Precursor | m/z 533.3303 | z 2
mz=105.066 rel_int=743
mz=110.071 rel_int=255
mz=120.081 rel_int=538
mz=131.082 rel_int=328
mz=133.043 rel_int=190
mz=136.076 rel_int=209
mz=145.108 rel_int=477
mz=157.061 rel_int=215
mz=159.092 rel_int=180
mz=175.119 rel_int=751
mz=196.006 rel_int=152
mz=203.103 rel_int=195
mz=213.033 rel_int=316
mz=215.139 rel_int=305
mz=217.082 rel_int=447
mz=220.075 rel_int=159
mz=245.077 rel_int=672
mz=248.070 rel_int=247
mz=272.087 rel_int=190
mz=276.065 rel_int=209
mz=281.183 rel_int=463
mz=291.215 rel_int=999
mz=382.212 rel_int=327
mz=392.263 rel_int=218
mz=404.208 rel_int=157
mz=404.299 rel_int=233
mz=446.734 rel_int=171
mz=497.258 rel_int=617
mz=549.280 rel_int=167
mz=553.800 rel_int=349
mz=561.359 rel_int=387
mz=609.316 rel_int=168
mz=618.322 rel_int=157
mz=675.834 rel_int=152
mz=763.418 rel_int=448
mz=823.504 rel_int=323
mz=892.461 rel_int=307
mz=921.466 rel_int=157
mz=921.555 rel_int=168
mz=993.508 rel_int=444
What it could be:
* [iTRAQ4plex]-ADFALIK[iTRAQ4plex] (35%)
* [iTRAQ4plex]-GFEALLK[iTRAQ4plex] (25%)
* another sequence or form (40%)
Fragment matches (top candidate): 120.081 Imm-F, 145.108 cleaved tag, 291.215 y1, 404.299 y2, 549.280 b4

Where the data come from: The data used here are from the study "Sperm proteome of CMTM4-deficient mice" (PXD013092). The sample derives from Mus musculus. Experimental condition: material: sperm; itraq mix: Cmtm4 knockout and wild type. For digestion, trypsin was used. What were the spectra measured on? Q Exactive.